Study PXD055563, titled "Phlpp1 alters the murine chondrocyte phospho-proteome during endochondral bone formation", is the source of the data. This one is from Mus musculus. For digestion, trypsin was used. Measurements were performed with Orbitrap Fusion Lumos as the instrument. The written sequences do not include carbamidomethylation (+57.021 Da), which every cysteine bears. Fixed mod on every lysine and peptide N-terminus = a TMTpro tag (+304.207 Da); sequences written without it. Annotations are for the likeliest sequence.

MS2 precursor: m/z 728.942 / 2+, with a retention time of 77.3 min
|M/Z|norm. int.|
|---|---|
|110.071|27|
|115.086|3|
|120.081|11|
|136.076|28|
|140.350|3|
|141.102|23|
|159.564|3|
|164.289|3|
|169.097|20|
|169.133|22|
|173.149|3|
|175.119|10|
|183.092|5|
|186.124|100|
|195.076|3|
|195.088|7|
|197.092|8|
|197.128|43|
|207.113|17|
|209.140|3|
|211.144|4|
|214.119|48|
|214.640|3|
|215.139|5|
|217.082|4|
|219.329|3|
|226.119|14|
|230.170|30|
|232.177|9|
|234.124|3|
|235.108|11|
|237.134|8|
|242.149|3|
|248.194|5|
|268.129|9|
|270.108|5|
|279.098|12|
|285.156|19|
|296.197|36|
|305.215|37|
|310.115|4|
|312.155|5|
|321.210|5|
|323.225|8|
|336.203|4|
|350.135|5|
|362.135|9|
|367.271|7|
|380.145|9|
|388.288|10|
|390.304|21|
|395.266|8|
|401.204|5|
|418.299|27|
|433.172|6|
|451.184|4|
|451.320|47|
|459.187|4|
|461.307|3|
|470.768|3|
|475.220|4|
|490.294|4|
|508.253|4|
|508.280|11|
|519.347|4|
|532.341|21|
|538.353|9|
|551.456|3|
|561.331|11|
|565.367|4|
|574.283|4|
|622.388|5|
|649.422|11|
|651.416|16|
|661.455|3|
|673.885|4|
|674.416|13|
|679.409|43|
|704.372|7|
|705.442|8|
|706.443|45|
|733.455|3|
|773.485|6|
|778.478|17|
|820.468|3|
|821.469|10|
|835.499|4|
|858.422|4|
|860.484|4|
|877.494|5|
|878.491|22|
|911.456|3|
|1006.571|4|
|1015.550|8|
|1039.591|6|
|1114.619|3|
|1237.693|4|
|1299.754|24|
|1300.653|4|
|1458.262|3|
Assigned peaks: y1 at 451.32 | y2 at 565.37 | y3 at 622.39 | y7 at 1039.59 | b1 at 418.30 | b2 at 532.34 | b3 at 679.41 | b4 at 778.48 | b5 at 835.50 | b7 at 1006.57 | a1 at 390.30 | a3 at 651.42 | immonium F at 120.08 | cleaved tag at 305.22
Top hit: INFVGGNK
Probability correct: 99%
Theoretical neutral mass: 1455.8695 Da | Bonds covered: 7 of 7 | Source protein: Zinc finger RNA-binding protein (Zfr, O88532) | Organism: Mus musculus